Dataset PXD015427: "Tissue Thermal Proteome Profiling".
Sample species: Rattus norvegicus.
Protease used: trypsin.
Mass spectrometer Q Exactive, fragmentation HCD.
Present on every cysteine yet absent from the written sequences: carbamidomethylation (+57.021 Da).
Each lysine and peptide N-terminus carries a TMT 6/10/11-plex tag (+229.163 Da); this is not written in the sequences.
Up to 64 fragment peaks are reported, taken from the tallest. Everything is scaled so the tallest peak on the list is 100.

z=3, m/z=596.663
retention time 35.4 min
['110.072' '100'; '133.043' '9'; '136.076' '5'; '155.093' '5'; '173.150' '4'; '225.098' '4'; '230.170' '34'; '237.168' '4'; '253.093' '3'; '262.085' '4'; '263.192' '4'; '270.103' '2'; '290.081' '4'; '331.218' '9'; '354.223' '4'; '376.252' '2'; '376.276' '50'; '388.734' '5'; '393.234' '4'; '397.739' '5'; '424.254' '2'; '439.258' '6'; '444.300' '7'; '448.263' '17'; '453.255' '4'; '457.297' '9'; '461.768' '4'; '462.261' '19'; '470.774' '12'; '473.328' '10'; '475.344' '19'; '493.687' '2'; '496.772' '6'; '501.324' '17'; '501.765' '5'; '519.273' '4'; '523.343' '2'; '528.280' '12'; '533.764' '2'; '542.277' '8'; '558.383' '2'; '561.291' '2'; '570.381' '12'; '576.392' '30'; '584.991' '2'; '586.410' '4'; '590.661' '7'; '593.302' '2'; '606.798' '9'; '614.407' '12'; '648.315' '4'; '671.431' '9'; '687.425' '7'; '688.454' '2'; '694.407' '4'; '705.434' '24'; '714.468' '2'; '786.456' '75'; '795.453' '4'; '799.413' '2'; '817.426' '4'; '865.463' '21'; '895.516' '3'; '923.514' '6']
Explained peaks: imm H = 110.072, imm C(cam) = 133.043, int(DH-CO) = 225.098, tag ion = 230.170, int(DH) = 253.093, int(CE-CO) = 262.085, int(CE) = 290.081, b1 = 331.218, y1 = 376.276, b2 = 444.300, b7-H2O^2 = 453.255, b7^2 = 462.261, a3 = 473.328, y2 = 475.344, b3 = 501.324, y6^2 = 501.765, b8^2 = 542.277, y3-H2O = 558.383, y3 = 576.392, a4 = 586.410, parent-H2O^3 = 590.661, b9^2 = 606.798, b4 = 614.407, b10-H2O^2 = 648.315, b5 = 671.431, y4-H2O = 687.425, y4 = 705.434, b6 = 786.456, y5 = 865.463, a7 = 895.516, b7 = 923.514
Top candidate: TLGLGDHCETVK
Assignment confidence: very strong
Could also be: -
Modifications: only the fixed ones | Chemical formula: C71[13C]8H132N18[15N]2O24S | Cleavages seen: 11 of 11 | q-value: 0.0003 | From protein: Integrin alpha-D (Itgad, Q9QYE7) | Protein positions: 704-715 | Protein's organism: Rattus norvegicus | Residues the ladder does not order: none